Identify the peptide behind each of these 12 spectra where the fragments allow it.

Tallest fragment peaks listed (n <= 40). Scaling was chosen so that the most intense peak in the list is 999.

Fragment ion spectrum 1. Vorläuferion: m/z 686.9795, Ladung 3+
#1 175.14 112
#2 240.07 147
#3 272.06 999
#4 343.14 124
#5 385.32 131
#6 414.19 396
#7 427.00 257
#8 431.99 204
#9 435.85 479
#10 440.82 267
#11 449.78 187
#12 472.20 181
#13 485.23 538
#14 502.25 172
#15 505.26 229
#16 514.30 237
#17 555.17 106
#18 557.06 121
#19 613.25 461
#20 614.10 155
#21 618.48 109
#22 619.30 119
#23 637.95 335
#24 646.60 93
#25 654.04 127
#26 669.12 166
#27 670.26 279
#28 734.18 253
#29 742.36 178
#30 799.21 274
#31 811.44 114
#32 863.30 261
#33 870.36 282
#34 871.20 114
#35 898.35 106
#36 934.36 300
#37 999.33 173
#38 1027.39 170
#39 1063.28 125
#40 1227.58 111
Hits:
- [+229.1629]-LAAQESS[+79.9663]ETEDMSVPR [60%]
- [+229.1629]-LAAQES[+79.9663]SETEDMSVPR [35%]
These differ only in where the modification sits.
Fragment annotation (first sequence):
272.06,y2
485.23,b3
613.25,b4
414.19,b2
934.36,y8
514.30,b8-98^2
742.36,b5
1027.39,b8-98
614.10,b4 13C
1063.28,y9
343.14,b1
811.44,b6-18
175.14,y1
898.35,b7-98

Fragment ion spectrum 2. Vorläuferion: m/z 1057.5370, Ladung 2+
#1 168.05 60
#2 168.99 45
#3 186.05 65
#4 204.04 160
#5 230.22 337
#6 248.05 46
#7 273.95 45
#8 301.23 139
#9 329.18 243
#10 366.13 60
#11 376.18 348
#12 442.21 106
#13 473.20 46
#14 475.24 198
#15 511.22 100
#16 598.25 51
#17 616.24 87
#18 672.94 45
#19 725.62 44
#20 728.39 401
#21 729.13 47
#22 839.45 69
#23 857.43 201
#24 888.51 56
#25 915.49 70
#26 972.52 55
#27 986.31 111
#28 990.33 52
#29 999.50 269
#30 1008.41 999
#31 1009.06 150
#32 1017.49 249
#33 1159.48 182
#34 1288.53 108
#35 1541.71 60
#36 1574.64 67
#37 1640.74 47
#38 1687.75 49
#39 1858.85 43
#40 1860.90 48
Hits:
- [+229.1629]-VLS[+79.9663]STSEEDEPGVVK[+229.1629] [30%]
- [+229.1629]-VLSSTS[+79.9663]EEDEPGVVK[+229.1629] [30%]
- [+229.1629]-VLSST[+79.9663]SEEDEPGVVK[+229.1629] [25%]
- [+229.1629]-VLSS[+79.9663]TSEEDEPGVVK[+229.1629] [10%]
These differ only in where the modification sits.
Fragment annotation (first sequence):
1008.41,precursor-98^2
728.39,y5
376.18,y1
329.18,b1
857.43,y6
475.24,y2
1159.48,b9-98
301.23,a1
1288.53,b10-98
442.21,b2
511.22,b3-98
616.24,y9^2
915.49,b7-98
839.45,y6-18
1574.64,y13-98
1541.71,b13-98
972.52,y7
598.25,b4-98
1687.75,y14-98
1640.74,b14-98

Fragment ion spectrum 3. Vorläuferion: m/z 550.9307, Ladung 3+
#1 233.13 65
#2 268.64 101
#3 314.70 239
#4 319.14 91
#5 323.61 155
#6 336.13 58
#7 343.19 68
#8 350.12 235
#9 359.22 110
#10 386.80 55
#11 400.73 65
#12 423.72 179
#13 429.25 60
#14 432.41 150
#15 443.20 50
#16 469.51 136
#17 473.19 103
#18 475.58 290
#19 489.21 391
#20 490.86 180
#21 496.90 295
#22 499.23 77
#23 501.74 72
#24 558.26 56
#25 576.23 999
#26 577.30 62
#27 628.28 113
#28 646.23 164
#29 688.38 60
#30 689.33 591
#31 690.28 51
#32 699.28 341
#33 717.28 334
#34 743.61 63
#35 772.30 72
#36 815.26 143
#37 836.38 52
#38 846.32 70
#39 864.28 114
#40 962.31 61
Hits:
- [+229.1629]-LSS[+79.9663]M[+15.9949]AM[+15.9949]ISGLSGR [50%]
- [+229.1629]-LS[+79.9663]SM[+15.9949]AM[+15.9949]ISGLSGR [50%]
These differ only in where the modification sits.
Fragment annotation (first sequence):
576.23,y6
689.33,y7
489.21,y5
717.28,b5-98
323.61,b4-98^2
815.26,b5
864.28,b6-98
319.14,y3
499.23,b3-98
343.19,b1
577.30,y6 13C
962.31,b6
336.13,y7-18^2
558.26,y6-18
836.38,y8
690.28,y7 13C

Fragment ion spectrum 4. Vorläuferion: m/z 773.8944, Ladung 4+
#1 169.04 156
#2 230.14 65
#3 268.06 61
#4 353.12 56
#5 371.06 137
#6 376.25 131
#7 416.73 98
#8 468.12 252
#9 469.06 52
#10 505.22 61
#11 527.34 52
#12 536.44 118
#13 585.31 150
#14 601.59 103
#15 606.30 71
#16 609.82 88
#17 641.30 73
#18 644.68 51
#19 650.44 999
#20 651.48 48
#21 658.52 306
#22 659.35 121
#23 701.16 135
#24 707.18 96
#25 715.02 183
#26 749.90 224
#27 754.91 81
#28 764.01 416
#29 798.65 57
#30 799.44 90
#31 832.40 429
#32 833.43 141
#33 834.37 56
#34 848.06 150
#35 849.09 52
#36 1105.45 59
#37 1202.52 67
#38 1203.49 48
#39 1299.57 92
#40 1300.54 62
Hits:
- [+229.1629]-LTRES[+79.9663]GTDFPIPAVPPGTDPETEK[+229.1629] [50%]
- [+229.1629]-LTRESGT[+79.9663]DFPIPAVPPGTDPETEK[+229.1629] [30%]
- [+229.1629]-LT[+79.9663]RESGTDFPIPAVPPGTDPETEK[+229.1629] [20%]
These differ only in where the modification sits.
Fragment annotation (first sequence):
650.44,y10^2
832.40,y5
764.01,b11^2
658.52,b10-98^2
749.90,precursor-98^4
715.02,b11-98^2
848.06,b13^2
585.31,b8^2
833.43,y5 13C
376.25,y1
536.44,b8-98^2
416.73,y5^2
707.18,b10^2
1299.57,y10
609.82,b9-98^2
606.30,y3
1202.52,y9
1300.54,y10 13C
505.22,y2
1105.45,y8
1203.49,y9 13C

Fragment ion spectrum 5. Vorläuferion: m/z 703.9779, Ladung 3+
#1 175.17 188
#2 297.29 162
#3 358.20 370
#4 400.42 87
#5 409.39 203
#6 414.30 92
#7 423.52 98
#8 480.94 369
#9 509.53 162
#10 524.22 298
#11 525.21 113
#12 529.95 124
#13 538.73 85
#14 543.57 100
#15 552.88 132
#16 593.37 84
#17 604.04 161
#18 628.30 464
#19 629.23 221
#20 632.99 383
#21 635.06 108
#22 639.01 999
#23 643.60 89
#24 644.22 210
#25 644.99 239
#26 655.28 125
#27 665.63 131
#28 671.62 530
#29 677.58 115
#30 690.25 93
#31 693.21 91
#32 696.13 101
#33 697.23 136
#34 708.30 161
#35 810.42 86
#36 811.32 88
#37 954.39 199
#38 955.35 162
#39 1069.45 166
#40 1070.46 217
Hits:
- [+229.1629]-QPS[+79.9663]PSHDGSLS[+79.9663]PLQDR [70%]
- [+229.1629]-QPSPS[+79.9663]HDGSLS[+79.9663]PLQDR [25%]
These differ only in where the modification sits.
Fragment annotation (first sequence):
671.62,precursor-98^3
628.30,y5
358.20,b1
480.94,b7-98^2
524.22,b3-98
629.23,y5 13C
954.39,y9-98
175.17,y1
1069.45,y10-98
509.53,b8-98^2
708.30,b5-98
697.23,y6-98
552.88,b9-98^2 or y14^3
529.95,b7^2
525.21,b3-98 13C
696.13,y12^2 or y13-98^2
423.52,b6-98^2
810.42,y7-98

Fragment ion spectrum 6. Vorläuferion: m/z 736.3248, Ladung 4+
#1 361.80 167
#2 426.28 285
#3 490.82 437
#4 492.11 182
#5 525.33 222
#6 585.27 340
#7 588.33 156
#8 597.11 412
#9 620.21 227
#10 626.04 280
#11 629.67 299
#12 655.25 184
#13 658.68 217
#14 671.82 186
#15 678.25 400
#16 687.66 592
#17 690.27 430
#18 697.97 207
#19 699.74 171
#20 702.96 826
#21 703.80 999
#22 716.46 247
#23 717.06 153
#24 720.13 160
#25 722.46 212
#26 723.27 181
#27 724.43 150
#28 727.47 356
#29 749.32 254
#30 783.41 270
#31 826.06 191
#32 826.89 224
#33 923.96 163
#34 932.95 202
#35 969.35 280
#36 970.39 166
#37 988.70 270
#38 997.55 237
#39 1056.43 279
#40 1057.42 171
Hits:
- [+229.1629]-QVQHEES[+79.9663]TEGEADHSGYAGELGFR [75%]
- [+229.1629]-QVQHEEST[+79.9663]EGEADHSGYAGELGFR [20%]
These differ only in where the modification sits.
Fragment annotation (first sequence):
490.82,b6^2
690.27,y13^2
597.11,b14-98^3 or y11^2
678.25,y6
585.27,b3
426.28,b5^2
969.35,y9
1056.43,y10
783.41,y15^2
749.32,y7
997.55,y19-98^2
525.33,b7-98^2
722.46,b4
697.97,y19^3
932.95,y18-98^2
655.25,y12^2 or y18^3
492.11,y4
1057.42,y10 13C
361.80,b4^2
970.39,y9 13C

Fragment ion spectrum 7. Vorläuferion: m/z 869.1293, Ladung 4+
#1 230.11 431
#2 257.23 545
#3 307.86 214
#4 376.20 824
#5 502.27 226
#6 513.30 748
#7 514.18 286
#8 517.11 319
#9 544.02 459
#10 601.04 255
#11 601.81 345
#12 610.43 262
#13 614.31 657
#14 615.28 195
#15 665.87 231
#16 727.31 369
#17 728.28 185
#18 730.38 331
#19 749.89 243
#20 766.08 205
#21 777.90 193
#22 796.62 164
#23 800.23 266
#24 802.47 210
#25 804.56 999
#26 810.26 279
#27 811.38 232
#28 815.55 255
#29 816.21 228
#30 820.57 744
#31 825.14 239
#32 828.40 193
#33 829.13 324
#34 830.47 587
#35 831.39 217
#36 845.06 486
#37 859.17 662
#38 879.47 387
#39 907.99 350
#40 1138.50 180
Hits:
- [+229.1629]-DGDEK[+229.1629]T[+79.9663]DEEAEGPYS[+79.9663]DNEM[+15.9949]LTHK[+229.1629] [90%]
- [+229.1629]-DGDEK[+229.1629]T[+79.9663]DEEAEGPY[+79.9663]SDNEM[+15.9949]LTHK[+229.1629] [5%]
These differ only in where the modification sits.
Explained intensity: 57%
Fragment annotation (first sequence):
376.20,y1
513.30,y2
859.17,y12^2 or b12-98^2
614.31,y3
830.47,y11^2 or b11-98^2
257.23,y2^2
845.06,precursor-98^4
544.02,b6-98^2
879.47,b11^2
727.31,y4
907.99,b12^2
730.38,b9-98^2
517.11,b3
514.18,y2 13C
665.87,b8-98^2
502.27,b5^2 or y6^2
307.86,y3^2
766.08,b10-98^2
615.28,y3 13C
728.28,y4 13C

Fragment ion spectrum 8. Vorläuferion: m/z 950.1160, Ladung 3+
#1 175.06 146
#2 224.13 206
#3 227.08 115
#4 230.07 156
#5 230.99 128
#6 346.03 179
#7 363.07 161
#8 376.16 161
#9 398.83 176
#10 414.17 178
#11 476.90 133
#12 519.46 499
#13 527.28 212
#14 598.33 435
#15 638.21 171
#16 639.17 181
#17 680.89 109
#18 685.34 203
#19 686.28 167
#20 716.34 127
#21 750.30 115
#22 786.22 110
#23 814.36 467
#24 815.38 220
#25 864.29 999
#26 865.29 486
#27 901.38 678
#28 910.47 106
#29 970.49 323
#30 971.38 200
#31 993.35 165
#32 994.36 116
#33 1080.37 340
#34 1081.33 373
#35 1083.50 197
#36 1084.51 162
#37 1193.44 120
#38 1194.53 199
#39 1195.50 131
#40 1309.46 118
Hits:
- [+229.1629]-AILASESSIET[+79.9663]EDLSEPEFQSTR [55%]
- [+229.1629]-AILASESS[+79.9663]IETEDLSEPEFQSTR [30%]
- [+229.1629]-AILASES[+79.9663]SIETEDLSEPEFQSTR [5%]
- [+229.1629]-AILASESSIETEDLS[+79.9663]EPEFQSTR [5%]
These differ only in where the modification sits.
Fragment annotation (first sequence):
864.29,y7
901.38,b7
865.29,y7 13C
814.36,b6
598.33,b4
1080.37,y9
970.49,b8-18
815.38,b6 13C
527.28,b3
685.34,b5
971.38,b8-18 13C
1194.53,b20-98^2
1083.50,b9-18
346.03,y3-17
414.17,b2
638.21,y5
993.35,y8
1084.51,b9-18 13C
363.07,y3
175.06,y1
1193.44,y10
994.36,y8 13C
750.30,y6-17

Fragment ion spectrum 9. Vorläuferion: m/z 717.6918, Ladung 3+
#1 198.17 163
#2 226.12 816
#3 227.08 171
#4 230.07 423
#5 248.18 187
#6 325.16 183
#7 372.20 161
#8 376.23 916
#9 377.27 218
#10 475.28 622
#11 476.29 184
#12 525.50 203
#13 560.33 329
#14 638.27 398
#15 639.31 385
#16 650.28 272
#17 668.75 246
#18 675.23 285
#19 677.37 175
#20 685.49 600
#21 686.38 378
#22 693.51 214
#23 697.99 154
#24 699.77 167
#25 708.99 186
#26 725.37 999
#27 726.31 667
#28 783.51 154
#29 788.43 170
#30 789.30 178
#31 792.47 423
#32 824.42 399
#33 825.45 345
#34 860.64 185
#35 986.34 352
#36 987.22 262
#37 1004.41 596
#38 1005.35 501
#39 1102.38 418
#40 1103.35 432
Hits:
- [+229.1629]-DS[+79.9663]SSSLTDPQVSYVK[+229.1629] [25%]
- [+229.1629]-DSS[+79.9663]SSLTDPQVSYVK[+229.1629] [25%]
- [+229.1629]-DSSS[+79.9663]SLTDPQVSYVK[+229.1629] [20%]
- [+229.1629]-DSSSSLT[+79.9663]DPQVSYVK[+229.1629] [15%]
These differ only in where the modification sits.
Fragment annotation (first sequence):
725.37,y4
376.23,y1
475.28,y2
685.49,precursor-98^3
1004.41,b8-98
1102.38,b8
824.42,y5
638.27,y3
675.23,b5-98
377.27,y1 13C
525.50,y7^2
476.29,y2 13C
788.43,b6-98

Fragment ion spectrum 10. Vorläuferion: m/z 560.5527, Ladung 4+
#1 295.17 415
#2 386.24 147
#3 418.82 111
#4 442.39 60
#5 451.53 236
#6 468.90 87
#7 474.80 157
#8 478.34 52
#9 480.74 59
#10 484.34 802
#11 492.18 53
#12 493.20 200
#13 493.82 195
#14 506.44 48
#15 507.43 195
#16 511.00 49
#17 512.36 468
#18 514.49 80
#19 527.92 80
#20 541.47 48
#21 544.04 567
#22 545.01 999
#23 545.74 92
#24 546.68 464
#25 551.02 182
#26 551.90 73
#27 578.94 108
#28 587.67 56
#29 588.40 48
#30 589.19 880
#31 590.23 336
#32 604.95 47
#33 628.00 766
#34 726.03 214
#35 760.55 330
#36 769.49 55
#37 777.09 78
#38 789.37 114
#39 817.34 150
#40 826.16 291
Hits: unknown

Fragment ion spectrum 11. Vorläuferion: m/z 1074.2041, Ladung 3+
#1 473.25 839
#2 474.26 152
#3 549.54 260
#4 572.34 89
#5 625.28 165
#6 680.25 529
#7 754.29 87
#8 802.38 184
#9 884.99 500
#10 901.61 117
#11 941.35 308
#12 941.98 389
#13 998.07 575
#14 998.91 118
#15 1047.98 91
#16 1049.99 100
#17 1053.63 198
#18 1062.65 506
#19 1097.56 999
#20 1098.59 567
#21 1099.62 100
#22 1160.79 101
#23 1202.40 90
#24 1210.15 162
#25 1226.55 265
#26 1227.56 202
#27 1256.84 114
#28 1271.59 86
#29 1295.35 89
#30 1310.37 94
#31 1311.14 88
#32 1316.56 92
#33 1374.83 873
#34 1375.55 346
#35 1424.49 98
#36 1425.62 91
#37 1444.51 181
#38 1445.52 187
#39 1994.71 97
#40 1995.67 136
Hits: no peptide assigned

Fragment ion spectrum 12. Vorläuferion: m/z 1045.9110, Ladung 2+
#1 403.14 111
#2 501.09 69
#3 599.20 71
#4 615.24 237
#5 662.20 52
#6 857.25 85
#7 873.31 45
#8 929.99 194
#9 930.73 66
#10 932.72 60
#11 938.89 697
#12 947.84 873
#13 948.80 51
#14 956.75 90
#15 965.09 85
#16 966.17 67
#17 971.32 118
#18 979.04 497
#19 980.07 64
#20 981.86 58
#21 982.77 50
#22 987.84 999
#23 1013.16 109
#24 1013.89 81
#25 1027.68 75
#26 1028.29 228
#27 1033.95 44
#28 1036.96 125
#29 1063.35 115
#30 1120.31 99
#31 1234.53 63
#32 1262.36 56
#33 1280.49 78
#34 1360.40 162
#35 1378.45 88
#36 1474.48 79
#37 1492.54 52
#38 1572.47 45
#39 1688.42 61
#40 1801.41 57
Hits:
- [+229.1629]-S[+79.9663]SDEENGPPSS[+79.9663]PDLDR [50%]
- [+229.1629]-SS[+79.9663]DEENGPPSS[+79.9663]PDLDR [35%]
- [+229.1629]-S[+79.9663]SDEENGPPS[+79.9663]SPDLDR [5%]
- [+229.1629]-SS[+79.9663]DEENGPPS[+79.9663]SPDLDR [5%]
These differ only in where the modification sits.
Fragment annotation (first sequence):
615.24,y5
1028.29,b7
1036.96,precursor-18^2
971.32,b6
1063.35,y9
403.14,y3
1120.31,y10
1378.45,b11-98
857.25,b5
1474.48,y13-18
599.20,b3
1234.53,y11
1688.42,b13
1492.54,y13
873.31,b6-98

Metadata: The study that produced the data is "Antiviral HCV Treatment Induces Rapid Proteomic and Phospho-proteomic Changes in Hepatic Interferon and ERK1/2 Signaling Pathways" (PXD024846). Species sampled: Homo sapiens. The instrument used was Orbitrap Fusion. Expect fragment mass errors of up to 0.5 m/z.